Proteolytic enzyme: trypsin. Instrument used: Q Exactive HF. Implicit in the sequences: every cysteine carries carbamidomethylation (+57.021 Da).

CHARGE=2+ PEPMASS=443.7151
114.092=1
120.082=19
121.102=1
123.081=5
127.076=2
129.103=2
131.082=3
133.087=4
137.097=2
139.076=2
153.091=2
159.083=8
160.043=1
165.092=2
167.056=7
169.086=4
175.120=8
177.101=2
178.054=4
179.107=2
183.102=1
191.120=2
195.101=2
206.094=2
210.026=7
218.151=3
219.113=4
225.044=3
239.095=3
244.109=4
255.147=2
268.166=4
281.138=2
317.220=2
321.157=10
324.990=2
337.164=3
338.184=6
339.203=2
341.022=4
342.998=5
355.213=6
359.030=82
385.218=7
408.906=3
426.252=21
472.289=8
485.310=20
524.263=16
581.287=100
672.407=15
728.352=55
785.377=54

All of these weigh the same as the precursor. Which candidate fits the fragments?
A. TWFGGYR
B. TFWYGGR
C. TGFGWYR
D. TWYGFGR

C

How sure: 99%
Identified fragments:
120.082  Imm-F
131.082  a2
175.120  y1
244.109  internal-GW
321.157  y2-NH3
338.184  y2
524.263  y3
581.287  y4
728.352  y5
785.377  y6